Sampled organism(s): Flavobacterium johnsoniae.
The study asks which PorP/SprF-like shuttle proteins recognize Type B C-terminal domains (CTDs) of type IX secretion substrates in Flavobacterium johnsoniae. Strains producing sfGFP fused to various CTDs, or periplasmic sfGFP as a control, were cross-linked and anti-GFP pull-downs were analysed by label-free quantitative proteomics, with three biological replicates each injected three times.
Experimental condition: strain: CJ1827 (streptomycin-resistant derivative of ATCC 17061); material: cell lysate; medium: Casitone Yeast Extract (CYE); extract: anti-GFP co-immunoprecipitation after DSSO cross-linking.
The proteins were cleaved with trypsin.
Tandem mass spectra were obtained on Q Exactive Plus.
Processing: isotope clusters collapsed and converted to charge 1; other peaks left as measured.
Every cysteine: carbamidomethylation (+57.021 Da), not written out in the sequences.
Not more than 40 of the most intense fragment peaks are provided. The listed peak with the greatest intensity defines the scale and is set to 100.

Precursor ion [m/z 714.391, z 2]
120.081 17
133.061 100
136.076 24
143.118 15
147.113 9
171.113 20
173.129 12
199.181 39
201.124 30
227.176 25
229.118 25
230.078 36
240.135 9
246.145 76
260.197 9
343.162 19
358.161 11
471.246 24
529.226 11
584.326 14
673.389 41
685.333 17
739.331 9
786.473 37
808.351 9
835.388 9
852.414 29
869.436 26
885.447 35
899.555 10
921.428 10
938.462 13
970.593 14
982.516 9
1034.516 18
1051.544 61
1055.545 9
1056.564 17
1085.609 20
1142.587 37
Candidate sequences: {"NDLDALIANVELK": "99%"}
PTMs: none
Elemental formula: C62H106N16O22
Share of listed intensity explained: 20%
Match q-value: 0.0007
Species: Flavobacterium johnsoniae
Observed mass: 1426.767 Da
Peak annotations:
  147.113 y1
  230.078 b2
  260.197 y2
  343.162 b3
  529.226 b5
  673.389 y6
  786.473 y7
  899.555 y8
  970.593 y9